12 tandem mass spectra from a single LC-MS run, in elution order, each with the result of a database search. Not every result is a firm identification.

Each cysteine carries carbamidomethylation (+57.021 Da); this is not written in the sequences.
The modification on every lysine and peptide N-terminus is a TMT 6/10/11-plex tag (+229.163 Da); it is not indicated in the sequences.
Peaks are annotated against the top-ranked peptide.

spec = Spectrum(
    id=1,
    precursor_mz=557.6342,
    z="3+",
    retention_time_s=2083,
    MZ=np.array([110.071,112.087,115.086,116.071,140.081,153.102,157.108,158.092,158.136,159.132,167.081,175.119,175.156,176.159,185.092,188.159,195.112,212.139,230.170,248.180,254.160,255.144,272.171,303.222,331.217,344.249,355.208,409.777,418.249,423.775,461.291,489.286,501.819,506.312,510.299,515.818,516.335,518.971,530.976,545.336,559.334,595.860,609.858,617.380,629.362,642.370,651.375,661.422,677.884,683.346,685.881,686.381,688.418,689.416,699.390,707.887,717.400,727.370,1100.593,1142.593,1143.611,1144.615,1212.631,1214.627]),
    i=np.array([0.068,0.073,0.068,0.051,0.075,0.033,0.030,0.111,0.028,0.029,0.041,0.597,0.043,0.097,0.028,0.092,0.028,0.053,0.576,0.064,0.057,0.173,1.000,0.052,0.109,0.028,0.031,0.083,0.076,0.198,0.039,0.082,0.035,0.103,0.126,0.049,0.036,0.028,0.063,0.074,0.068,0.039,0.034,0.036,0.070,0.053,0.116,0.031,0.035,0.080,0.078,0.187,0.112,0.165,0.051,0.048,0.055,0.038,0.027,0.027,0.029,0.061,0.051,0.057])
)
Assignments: 175.119 [y1+ +R]; 272.171 [y2+ +P]; 331.217 [b1+ +T]; 418.249 [b2+ +S]; 489.286 [b3+ +A]; 423.775 [b4++ +K]; 515.818 [b6++ +PS]; 559.334 [b7++ +S]; 609.858 [b8++ +T]; 157.108 [y1-H2O+]; 158.092 [y1-NH3+]; 254.160 [y2-H2O+]; 255.144 [y2-NH3+]; 355.208 [y3-H3PO4+]; 727.370 [y7-H3PO4+]; 651.375 [b9-H3PO4++]; 303.222 [a1+]; 461.291 [a3+]; 167.081 [internal PS-H2O]; 185.092 [internal PS]; 516.335 [internal SAK]; 112.087 [Imm-R-NH3]; 230.170 [cleaved tag]
Top candidate: TSAKPSSTT[Phospho]PR - 98%
Calculated monoisotopic mass: 1669.8806 Da; Precursor mass error: +0.1 ppm; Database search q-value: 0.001; Organism: Homo sapiens; Cleavage: one end was not made by the enzyme

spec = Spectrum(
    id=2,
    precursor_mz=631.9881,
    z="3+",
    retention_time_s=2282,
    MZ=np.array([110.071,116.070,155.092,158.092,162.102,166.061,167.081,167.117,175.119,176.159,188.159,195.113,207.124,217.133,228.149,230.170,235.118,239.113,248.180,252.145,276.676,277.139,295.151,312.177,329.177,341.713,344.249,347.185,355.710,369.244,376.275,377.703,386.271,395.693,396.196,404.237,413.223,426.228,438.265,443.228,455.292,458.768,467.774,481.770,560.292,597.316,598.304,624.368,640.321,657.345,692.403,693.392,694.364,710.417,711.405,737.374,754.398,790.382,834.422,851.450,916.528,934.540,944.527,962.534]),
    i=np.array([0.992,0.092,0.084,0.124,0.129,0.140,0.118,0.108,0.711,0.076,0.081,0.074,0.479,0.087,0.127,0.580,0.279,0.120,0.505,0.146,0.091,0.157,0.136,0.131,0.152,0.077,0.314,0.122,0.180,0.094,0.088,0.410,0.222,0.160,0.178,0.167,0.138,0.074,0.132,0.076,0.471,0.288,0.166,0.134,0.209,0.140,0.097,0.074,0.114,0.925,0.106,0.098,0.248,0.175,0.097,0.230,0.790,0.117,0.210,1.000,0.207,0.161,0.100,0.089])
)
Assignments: 175.119 [y1+ +R]; 312.177 [y2+ +H]; 413.223 [y3+ +T]; 560.292 [y4+ +F]; 657.345 [y5+ +P]; 329.177 [y5++]; 754.398 [y6+ +P]; 377.703 [y6++]; 851.450 [y7+ +P]; 426.228 [y7++]; 386.271 [b1+ +R]; 277.139 [b2++ +S[Phospho]]; 158.092 [y1-NH3+]; 295.151 [y2-NH3+]; 396.196 [y3-NH3+]; 640.321 [y5-NH3+]; 737.374 [y6-NH3+]; 834.422 [y7-NH3+]; 455.292 [b2-H3PO4+]; 228.149 [b2-H3PO4++]; 276.676 [b3-H3PO4++]; 710.417 [b5-H3PO4+]; 790.382 [b5-H2O+]; 355.710 [b5-H3PO4++]; 395.693 [b5-H2O++]; 404.237 [b6-H3PO4++]; 944.527 [b7-H3PO4+]; 167.117 [internal PP-CO]; 195.113 [internal PP]; 207.124 [internal PH-CO]; 235.118 [internal PH]; 239.113 [internal TH]; 443.228 [internal PPFT]; 110.071 [Imm-H]; 230.170 [cleaved tag]
Top candidate: RS[Phospho]PASPHPPPFTHR at M+1 - 99%
Calculated monoisotopic mass: 1891.9410 Da; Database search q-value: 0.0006; Organism: Homo sapiens

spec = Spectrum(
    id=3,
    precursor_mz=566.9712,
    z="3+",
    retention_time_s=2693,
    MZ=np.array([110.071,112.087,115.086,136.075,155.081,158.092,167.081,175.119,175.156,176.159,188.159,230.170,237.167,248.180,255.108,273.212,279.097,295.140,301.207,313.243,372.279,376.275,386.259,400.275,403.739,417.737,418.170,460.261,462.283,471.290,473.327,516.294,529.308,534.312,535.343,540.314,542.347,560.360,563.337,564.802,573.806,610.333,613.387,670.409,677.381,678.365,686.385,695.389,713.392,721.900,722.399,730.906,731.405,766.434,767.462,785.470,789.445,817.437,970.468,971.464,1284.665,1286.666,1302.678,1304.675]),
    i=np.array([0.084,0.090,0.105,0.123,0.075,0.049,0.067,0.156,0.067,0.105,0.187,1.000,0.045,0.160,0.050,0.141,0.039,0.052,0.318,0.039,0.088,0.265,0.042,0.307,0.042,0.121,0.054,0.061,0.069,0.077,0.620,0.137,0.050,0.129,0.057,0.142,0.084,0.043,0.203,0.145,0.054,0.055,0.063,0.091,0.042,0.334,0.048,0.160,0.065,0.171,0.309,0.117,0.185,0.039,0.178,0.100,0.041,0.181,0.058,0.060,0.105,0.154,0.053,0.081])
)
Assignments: 376.275 [y1+ +K]; 473.327 [y2+ +P]; 237.167 [y2++]; 301.207 [b1+ +A]; 400.275 [b2+ +V]; 563.337 [b3+ +Y]; 678.365 [b4+ +D]; 417.737 [b5++ +R]; 542.347 [y3-H3PO4+]; 613.387 [y4-H3PO4+]; 670.409 [y5-H3PO4+]; 767.462 [y6-H3PO4+]; 462.283 [y7-H3PO4++]; 817.437 [b5-NH3+]; 564.802 [b9-H3PO4++]; 273.212 [a1+]; 372.279 [a2+]; 535.343 [a3+]; 534.312 [p-H3PO4+++]; 155.081 [internal PG]; 279.097 [internal YD]; 112.087 [Imm-R-NH3]; 136.075 [Imm-Y]; 230.170 [cleaved tag]
Top candidate: AVYDRPGAS[Phospho]PK - 99%
Calculated monoisotopic mass: 1697.8908 Da; Precursor mass error: +0.6 ppm; Organism: Homo sapiens; Cleavage: one end was not made by the enzyme

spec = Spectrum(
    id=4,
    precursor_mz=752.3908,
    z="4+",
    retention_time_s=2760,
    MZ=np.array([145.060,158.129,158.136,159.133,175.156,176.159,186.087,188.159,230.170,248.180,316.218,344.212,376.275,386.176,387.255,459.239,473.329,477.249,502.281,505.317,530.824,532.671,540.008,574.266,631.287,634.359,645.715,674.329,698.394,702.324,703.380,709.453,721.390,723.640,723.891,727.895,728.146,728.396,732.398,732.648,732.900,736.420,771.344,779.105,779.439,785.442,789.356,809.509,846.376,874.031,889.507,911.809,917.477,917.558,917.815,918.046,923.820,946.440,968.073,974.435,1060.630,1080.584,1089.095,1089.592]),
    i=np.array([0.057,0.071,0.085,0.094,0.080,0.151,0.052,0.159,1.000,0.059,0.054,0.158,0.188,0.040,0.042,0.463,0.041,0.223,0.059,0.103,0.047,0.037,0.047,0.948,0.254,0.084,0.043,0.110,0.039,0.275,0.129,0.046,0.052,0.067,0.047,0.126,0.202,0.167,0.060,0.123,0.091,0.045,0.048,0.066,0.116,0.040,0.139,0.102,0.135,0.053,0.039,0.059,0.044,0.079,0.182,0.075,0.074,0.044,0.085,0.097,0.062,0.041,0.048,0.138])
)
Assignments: 376.275 [y1+ +K]; 505.317 [y2+ +E]; 634.359 [y3+ +E]; 721.390 [y4+ +S]; 344.212 [b1+ +N]; 459.239 [b2+ +D]; 574.266 [b3+ +N[Deamidated]]; 631.287 [b4+ +G]; 702.324 [b5+ +A]; 703.380 [y4-H2O+]; 1060.630 [y5-H2O+]; 530.824 [y5-H2O++]; 709.453 [y6-H2O++]; 809.509 [y8-H2O++]; 874.031 [y9-H2O++]; 918.046 [y10-NH3++]; 968.073 [y11-H2O++]; 771.344 [b6-H3PO4+]; 316.218 [a1+]; 674.329 [a5+]; 727.895 [p-H3PO4++++]; 186.087 [internal GQ]; 230.170 [cleaved tag]; 728.146 [p-H3PO4++++ isotope]; 728.396 [p-H3PO4++++ 2nd isotope]
Top candidate: NDN[Deamidated]GAS[Phospho]GQTSESIKKSEEK - 80%

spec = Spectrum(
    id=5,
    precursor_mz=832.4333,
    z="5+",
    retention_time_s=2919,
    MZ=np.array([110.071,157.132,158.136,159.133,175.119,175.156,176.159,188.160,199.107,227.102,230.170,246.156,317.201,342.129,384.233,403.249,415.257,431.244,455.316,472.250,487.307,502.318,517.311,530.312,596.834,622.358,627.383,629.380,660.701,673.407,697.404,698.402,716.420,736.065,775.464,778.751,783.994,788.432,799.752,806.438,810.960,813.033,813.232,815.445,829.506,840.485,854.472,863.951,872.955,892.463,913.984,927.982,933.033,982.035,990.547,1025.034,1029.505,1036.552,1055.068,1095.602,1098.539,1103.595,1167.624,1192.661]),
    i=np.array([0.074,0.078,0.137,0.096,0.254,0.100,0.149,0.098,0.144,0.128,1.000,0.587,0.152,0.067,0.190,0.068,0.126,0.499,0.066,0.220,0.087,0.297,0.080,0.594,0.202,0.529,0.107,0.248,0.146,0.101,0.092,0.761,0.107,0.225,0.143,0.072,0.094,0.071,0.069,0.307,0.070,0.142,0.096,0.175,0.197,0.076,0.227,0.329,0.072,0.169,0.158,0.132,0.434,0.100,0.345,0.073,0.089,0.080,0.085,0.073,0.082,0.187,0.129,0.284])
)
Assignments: 175.119 [y1+ +R]; 246.156 [y2+ +A]; 472.250 [y4+ +PE]; 829.506 [y5+ +K]; 415.257 [y5++]; 1095.602 [y7+ +HE]; 1192.661 [y8+ +P]; 596.834 [y8++]; 775.464 [y9++ +K]; 517.311 [y9+++]; 933.033 [y12++ +SVE]; 622.358 [y12+++]; 317.201 [b1+ +S]; 431.244 [b2+ +N]; 530.312 [b3+ +V]; 629.380 [b4+ +V]; 698.402 [b5-H3PO4+]; 627.383 [b8-H3PO4++]; 806.438 [b11-H3PO4++]; 403.249 [a2+]; 502.318 [a3+]; 199.107 [internal PT]; 227.102 [internal PE]; 455.316 [internal KP]; 487.307 [internal EK]; 673.407 [internal SVEK]; 110.071 [Imm-H]; 230.170 [cleaved tag]
Top candidate: SNVVS[Phospho]PTKNEDNGAPENSVEKPHEKPEAR at M+2 - 75%; alternatively SNVVSPT[Phospho]KNEDNGAPENSVEKPHEKPEAR at M+2 - 15%; alternatively SNVVSPTKNEDN[Deamidated]GAPENS[Phospho]VEKPHEKPEAR at M+1 - 10%
Organism: Homo sapiens

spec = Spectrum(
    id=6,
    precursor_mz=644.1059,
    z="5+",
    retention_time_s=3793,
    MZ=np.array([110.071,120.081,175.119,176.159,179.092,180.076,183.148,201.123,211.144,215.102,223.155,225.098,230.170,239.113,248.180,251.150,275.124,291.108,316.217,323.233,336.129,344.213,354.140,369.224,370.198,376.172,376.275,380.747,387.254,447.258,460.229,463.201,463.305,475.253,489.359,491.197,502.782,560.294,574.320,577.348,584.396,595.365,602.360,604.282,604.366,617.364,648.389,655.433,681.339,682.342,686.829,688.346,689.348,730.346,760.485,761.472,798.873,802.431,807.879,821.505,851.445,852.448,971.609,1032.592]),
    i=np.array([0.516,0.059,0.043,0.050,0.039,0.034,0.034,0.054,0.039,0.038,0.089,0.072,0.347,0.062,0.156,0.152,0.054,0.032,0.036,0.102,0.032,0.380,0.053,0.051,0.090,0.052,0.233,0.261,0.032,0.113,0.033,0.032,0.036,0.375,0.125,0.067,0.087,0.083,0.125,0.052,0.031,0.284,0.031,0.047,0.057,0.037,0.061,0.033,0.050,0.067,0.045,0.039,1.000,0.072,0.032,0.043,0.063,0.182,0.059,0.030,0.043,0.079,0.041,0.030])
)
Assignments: 376.275 [y1+ +K]; 489.359 [y2+ +L]; 323.233 [y3++ +R]; 760.485 [y4+ +D]; 380.747 [y4++]; 502.782 [y6++ +ED]; 560.294 [y7++ +D]; 344.213 [b1+ +N]; 475.253 [b2+ +M]; 574.320 [b3+ +V]; 689.348 [b4+ +D]; 802.431 [b5+ +L]; 807.879 [y12-H3PO4++]; 316.217 [a1+]; 447.258 [a2+]; 215.102 [internal VD]; 223.155 [internal HL-CO]; 239.113 [internal TH]; 251.150 [internal HL]; 275.124 [internal HH]; 376.172 [internal THH]; 110.071 [Imm-H]; 230.170 [cleaved tag]
Top candidate: NMVDLVNTHHLHS[Phospho]SSDDEDDRLK at M+1 - 35%; alternatively NMVDLVNTHHLHSSS[Phospho]DDEDDRLK at M+1 - 25%; alternatively NMVDLVNTHHLHSS[Phospho]SDDEDDRLK at M+1 - 25%
Organism: Homo sapiens

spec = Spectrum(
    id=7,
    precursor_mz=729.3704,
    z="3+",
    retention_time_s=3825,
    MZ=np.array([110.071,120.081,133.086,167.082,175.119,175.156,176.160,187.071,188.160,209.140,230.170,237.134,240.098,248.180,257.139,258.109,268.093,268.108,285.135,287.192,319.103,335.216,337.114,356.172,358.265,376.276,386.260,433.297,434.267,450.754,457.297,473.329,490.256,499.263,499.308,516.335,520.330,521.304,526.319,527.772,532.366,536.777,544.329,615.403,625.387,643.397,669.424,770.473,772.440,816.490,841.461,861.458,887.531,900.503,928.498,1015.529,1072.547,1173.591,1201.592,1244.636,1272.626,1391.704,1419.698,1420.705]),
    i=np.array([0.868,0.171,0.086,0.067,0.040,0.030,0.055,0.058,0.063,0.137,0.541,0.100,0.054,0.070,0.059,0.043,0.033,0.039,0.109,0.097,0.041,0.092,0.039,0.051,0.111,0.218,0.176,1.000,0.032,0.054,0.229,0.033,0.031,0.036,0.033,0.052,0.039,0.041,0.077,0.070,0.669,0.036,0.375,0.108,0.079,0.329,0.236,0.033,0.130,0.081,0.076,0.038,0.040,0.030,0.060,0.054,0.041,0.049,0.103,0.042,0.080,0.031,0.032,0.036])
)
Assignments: 376.276 [y1+ +K]; 433.297 [y2+ +G]; 532.366 [y3+ +V]; 669.424 [y4+ +H]; 335.216 [y4++]; 816.490 [y5+ +F]; 887.531 [y6+ +A]; 287.192 [b1+ +G]; 386.260 [b2+ +V]; 457.297 [b3+ +A]; 544.329 [b4+ +S]; 643.397 [b5+ +V]; 772.440 [b6+ +E]; 526.319 [b4-H2O+]; 625.387 [b5-H2O+]; 841.461 [b7-H3PO4+]; 928.498 [b8-H3PO4+]; 1015.529 [b9-H3PO4+]; 1072.547 [b10-H3PO4+]; 1201.592 [b11-H3PO4+]; 1272.626 [b12-H3PO4+]; 1419.698 [b13-H3PO4+]; 358.265 [a2+]; 516.335 [a4+]; 615.403 [a5+]; 187.071 [internal GE]; 209.140 [internal HV-CO]; 237.134 [internal HV]; 240.098 [internal GEA-H2O]; 257.139 [internal FH-CO]; 258.109 [internal GEA]; 285.135 [internal FH]; 356.172 [internal AFH]; 110.071 [Imm-H]; 120.081 [Imm-F]; 230.170 [cleaved tag]; 1420.705 [b13-H3PO4+ isotope]
Top candidate: GVASVES[Phospho]SSGEAFHVGK - 55%; alternatively GVASVESS[Phospho]SGEAFHVGK - 20%; alternatively GVASVESSS[Phospho]GEAFHVGK - 20%
Organism: Bos taurus

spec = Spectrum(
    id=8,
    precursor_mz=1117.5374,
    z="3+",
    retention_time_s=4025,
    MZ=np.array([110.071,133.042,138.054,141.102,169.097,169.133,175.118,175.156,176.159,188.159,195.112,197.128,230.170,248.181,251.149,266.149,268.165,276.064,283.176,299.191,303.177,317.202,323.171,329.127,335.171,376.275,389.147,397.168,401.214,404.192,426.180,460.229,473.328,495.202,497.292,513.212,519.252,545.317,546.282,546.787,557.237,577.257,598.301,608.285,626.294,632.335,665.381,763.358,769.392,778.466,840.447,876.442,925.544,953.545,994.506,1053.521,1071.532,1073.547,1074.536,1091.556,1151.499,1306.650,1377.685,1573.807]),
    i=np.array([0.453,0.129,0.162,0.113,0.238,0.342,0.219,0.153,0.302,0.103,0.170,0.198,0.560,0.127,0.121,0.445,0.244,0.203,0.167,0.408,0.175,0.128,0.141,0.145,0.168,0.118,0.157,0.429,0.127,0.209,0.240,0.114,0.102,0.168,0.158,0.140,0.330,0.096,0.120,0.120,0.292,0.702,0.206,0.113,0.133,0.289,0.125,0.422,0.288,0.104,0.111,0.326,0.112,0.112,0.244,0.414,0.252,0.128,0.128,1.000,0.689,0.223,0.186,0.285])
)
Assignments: 175.118 [y1+ +R]; 303.177 [y3+ +AG]; 519.252 [y5+ +SE]; 632.335 [y6+ +L]; 769.392 [y7+ +H]; 994.506 [y9+ +PQ]; 1091.556 [y10+ +P]; 546.282 [y10++]; 1306.650 [y12+ +SQ]; 1377.685 [y13+ +A]; 1573.807 [y15+ +PV]; 397.168 [b1+ +S[Phospho]]; 763.358 [b5+]; 876.442 [b6+ +L]; 1151.499 [b8+ +CD]; 1073.547 [y10-H2O+]; 1074.536 [y10-NH3+]; 497.292 [b3-H3PO4+]; 577.257 [b3-H2O+]; 665.381 [b5-H3PO4+]; 778.466 [b6-H3PO4+]; 1053.521 [b8-H3PO4+]; 141.102 [internal PA-CO]; 169.097 [internal PA]; 169.133 [internal PV-CO]; 195.112 [internal PP]; 197.128 [internal PV]; 251.149 [internal HL]; 266.149 [internal PPA]; 268.165 [internal PVA]; 276.064 [internal CD]; 323.171 [internal QPP]; 329.127 [internal PAC]; 389.147 [internal LCD]; 426.180 [internal PPAC]; 460.229 [internal PPQH]; 513.212 [internal PPACS]; 557.237 [internal PALCD]; 626.294 [internal PPACSL]; 110.071 [Imm-H]; 133.042 [Imm-C(cam)]; 230.170 [cleaved tag]; 546.787 [y10++ isotope]
Top candidate: S[Phospho]PTPALCDPPACSLPVASQPPQHLSEAGR at M+1 - 95%
Calculated monoisotopic mass: 3348.5835 Da; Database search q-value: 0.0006; Organism: Homo sapiens

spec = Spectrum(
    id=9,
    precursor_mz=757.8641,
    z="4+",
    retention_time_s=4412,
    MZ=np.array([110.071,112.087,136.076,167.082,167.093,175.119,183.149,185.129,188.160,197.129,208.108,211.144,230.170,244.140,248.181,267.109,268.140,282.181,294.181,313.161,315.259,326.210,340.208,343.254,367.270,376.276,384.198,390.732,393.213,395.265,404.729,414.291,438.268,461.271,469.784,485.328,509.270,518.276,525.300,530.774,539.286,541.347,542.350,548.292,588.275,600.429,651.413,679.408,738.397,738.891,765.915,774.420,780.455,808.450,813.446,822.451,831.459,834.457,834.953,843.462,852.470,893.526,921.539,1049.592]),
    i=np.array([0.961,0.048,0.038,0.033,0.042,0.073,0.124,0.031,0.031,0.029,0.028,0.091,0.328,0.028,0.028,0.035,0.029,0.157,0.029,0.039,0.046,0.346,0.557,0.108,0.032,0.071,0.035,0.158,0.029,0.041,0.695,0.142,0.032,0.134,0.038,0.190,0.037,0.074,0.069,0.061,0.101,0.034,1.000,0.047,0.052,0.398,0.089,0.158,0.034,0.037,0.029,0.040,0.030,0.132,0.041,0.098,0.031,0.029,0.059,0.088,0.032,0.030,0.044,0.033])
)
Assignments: 175.119 [y1+ +R]; 343.254 [b1+ +L]; 414.291 [b2+ +A]; 485.328 [b3+ +A]; 542.350 [b4+ +G]; 679.408 [b5+ +H]; 340.208 [b5++]; 808.450 [b6+ +E]; 404.729 [b6++]; 921.539 [b7+ +L]; 461.271 [b7++]; 1049.592 [b8+ +Q]; 525.300 [b8++]; 244.140 [y2-H3PO4+]; 315.259 [a1+]; 651.413 [a5+]; 780.455 [a6+]; 183.149 [internal PL-CO]; 185.129 [internal LA]; 211.144 [internal PL]; 267.109 [internal HE]; 282.181 [internal PLA]; 395.265 [internal PLAI]; 110.071 [Imm-H]; 112.087 [Imm-R-NH3]; 230.170 [cleaved tag]
Top candidate: LAAGHELQPLAIVDQRPSS[Phospho]RAS[Phospho]S[Phospho]R - 30%; alternatively LAAGHELQPLAIVDQRPS[Phospho]S[Phospho]RASS[Phospho]R - 25%; alternatively LAAGHELQPLAIVDQRPS[Phospho]SRAS[Phospho]S[Phospho]R - 25%; alternatively LAAGHELQPLAIVDQRPS[Phospho]S[Phospho]RAS[Phospho]SR - 5%
Organism: Homo sapiens

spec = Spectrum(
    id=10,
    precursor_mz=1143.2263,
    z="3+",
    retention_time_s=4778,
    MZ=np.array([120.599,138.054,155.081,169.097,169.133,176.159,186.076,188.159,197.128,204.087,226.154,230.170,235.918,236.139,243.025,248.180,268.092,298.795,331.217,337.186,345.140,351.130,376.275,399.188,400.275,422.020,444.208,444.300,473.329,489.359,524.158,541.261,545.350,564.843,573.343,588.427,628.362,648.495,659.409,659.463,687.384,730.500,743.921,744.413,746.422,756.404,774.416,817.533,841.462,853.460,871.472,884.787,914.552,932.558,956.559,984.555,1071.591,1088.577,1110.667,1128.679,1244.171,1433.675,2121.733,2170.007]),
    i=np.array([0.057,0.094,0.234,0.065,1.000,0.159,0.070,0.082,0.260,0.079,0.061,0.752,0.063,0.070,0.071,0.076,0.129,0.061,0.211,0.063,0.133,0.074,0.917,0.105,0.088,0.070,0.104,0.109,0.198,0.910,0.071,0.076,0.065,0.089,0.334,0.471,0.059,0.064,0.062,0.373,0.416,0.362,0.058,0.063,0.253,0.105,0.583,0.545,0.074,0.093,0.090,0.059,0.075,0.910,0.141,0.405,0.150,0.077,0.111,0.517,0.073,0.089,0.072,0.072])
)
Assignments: 376.275 [y1+ +K]; 489.359 [y2+ +L]; 588.427 [y3+ +V]; 659.463 [y4+ +A]; 730.500 [y5+ +A]; 817.533 [y6+ +S]; 932.558 [y7+ +N[Deamidated]]; 1128.679 [y9+ +PV]; 564.843 [y9++]; 331.217 [b1+ +T]; 444.300 [b2+ +L]; 573.343 [b3+ +E]; 687.384 [b4+ +N]; 774.416 [b5+ +S]; 871.472 [b6+ +P]; 984.555 [b7+ +I]; 1071.591 [b8+ +S]; 1433.675 [b11+ +SCD]; 914.552 [y7-H2O+]; 1110.667 [y9-H2O+]; 756.404 [b5-H2O+]; 853.460 [b6-H2O+]; 545.350 [a3+]; 746.422 [a5+]; 956.559 [a7+]; 155.081 [internal GP]; 169.133 [internal PV-CO]; 197.128 [internal PV]; 345.140 [internal N[Deamidated]SAA]; 399.188 [internal PVN[Deamidated]S]; 444.208 [internal LENS]; 541.261 [internal PVN[Deamidated]SAA]; 230.170 [cleaved tag]
Top candidate: TLENSPISSCDT[Phospho]SDTEGPVPVN[Deamidated]SAAVLK - 90%
Calculated monoisotopic mass: 3426.6519 Da; Precursor mass error: +1.5 ppm; Organism: Homo sapiens

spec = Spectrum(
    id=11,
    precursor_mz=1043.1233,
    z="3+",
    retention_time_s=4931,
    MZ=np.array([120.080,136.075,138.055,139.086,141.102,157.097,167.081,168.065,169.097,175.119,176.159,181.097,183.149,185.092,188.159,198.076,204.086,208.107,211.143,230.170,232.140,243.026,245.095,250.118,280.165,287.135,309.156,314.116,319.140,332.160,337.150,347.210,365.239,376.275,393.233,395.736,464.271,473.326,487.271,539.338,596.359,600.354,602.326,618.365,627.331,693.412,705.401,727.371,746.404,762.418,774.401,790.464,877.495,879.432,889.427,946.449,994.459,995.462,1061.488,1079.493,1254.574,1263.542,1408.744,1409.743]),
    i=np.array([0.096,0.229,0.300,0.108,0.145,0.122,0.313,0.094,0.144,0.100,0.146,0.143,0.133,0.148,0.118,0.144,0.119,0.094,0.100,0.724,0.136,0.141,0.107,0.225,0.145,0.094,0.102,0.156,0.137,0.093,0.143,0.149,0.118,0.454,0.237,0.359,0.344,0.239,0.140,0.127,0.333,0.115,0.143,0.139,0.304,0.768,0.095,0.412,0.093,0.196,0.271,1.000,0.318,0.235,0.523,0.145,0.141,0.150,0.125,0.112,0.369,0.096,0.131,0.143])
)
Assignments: 376.275 [y1+ +K]; 539.338 [y2+ +Y]; 596.359 [y3+ +G]; 693.412 [y4+ +P]; 347.210 [y4++]; 790.464 [y5+ +P]; 395.736 [y5++]; 877.495 [y6+ +S]; 393.233 [b1+ +Y]; 464.271 [b2+ +A]; 627.331 [b3+ +Y]; 774.401 [b4+ +F]; 889.427 [b5+ +N[Deamidated]]; 946.449 [b6+ +G]; 365.239 [a1+]; 746.404 [a4+]; 141.102 [internal AP-CO]; 157.097 [internal SP-CO]; 167.081 [internal SP-H2O]; 169.097 [internal AP]; 183.149 [internal PL-CO]; 185.092 [internal SP]; 211.143 [internal PL]; 245.095 [internal PM[Oxidation]]; 120.080 [Imm-F]; 136.075 [Imm-Y]; 230.170 [cleaved tag]
Top candidate: YAYFN[Deamidated]GCS[Phospho]S[Phospho]PTAPLSPM[Oxidation]SPPGYK - 90%
Calculated monoisotopic mass: 3126.3563 Da; Precursor mass error: -2.6 ppm; Organism: Homo sapiens

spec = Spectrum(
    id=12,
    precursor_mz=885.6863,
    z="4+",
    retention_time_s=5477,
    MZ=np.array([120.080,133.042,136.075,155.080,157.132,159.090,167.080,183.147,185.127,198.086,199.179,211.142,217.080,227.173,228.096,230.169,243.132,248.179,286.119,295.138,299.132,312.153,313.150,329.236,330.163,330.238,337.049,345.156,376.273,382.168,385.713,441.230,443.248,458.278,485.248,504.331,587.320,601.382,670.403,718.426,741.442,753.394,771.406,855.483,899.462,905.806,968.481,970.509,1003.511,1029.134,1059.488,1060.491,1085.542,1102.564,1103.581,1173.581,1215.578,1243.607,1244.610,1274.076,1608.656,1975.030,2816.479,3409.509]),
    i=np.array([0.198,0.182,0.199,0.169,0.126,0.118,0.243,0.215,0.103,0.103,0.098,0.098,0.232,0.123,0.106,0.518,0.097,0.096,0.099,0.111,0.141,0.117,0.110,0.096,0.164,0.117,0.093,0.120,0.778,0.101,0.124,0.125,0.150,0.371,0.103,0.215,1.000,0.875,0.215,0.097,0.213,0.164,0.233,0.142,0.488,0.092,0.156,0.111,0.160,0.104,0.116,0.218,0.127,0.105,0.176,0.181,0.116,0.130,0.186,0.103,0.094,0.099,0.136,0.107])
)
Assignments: 376.273 [y1+ +K]; 504.331 [y2+ +Q]; 601.382 [y3+ +P]; 329.236 [b1+ +V]; 458.278 [b2+ +E]; 587.320 [b3+ +E]; 771.406 [b5+ +PS]; 899.462 [b6+ +Q]; 1059.488 [b7+ +C]; 1243.607 [b9+ +LA]; 670.403 [y4-H3PO4+]; 741.442 [y5-H3PO4+]; 855.483 [y6-H3PO4+]; 753.394 [b5-H2O+]; 157.132 [internal LA-CO]; 185.127 [internal LA]; 199.179 [internal LI-CO]; 217.080 [internal SE]; 227.173 [internal LI]; 243.132 [internal EL]; 295.138 [internal PSQ-H2O]; 312.153 [internal ISE-H2O]; 313.150 [internal PSQ]; 330.163 [internal ISE]; 345.156 [internal CLA]; 443.248 [internal ISEL]; 133.042 [Imm-C(cam)]; 230.169 [cleaved tag]; 1060.491 [b7+ isotope]; 1244.610 [b9+ isotope]
Top candidate: VEEPSQCLASGTAISELIIEDNNAS[Phospho]PQK at M+1 - 85%
Calculated monoisotopic mass: 3537.7316 Da; Organism: Homo sapiens

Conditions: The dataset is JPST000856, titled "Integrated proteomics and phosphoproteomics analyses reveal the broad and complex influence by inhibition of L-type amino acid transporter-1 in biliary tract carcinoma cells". Material from Homo sapiens was analysed. Sample details: strain: KKU-100; material: biliary tract cancer cells; extract: IMAC phosphopeptide enrichment. The proteins underwent trypsin digestion. The experiment used Q Exactive as its mass spectrometer.